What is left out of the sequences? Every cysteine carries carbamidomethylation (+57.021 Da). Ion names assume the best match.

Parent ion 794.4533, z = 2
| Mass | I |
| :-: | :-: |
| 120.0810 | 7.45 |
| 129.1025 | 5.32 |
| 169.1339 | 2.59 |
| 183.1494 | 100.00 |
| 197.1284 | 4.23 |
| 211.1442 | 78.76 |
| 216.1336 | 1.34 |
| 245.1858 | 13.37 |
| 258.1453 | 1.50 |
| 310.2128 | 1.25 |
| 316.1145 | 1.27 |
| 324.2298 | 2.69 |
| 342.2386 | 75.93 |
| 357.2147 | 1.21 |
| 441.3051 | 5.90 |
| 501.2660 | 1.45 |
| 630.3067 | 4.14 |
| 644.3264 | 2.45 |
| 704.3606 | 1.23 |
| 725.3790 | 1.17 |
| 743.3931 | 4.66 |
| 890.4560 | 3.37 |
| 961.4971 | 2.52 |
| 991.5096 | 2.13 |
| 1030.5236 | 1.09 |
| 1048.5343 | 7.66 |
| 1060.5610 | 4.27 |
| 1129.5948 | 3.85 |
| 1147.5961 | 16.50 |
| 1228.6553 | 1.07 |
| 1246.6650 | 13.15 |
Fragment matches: y4 (441.3051), b2 (216.1336), b6 (644.3264), b10 (1048.5343), b11 (1147.5961), b10-H2O (1030.5236), b11-H2O (1129.5948), imm F (120.0810)
Shortlist: {"SKGEELFTGVVPILV": "90%"}
Elemental formula: C74H122N16O22
Theoretical neutral mass: 1586.8920 Da
Explained intensity: 12%
Bonds covered: 4 of 14
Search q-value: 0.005
Protein match: Green fluorescent protein (GFP, P42212)
Protein positions: 2-16
Organism: Aequorea victoria
Precursor neutral mass: 1586.892 Da
Cleavage: one end was not made by the enzyme

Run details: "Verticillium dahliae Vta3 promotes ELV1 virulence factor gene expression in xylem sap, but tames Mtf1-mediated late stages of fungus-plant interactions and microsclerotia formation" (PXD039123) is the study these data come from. Derived from Verticillium dahliae JR2. Recorded for this sample: strain: JR2; material: mycelium; medium: potato dextrose medium; time: 5 days growth; extract: GFP-Trap pull-down eluate. Proteolytic enzyme: trypsin. Data were collected on Q Exactive HF. Charge deconvolution was applied to those fragments whose charge was readable.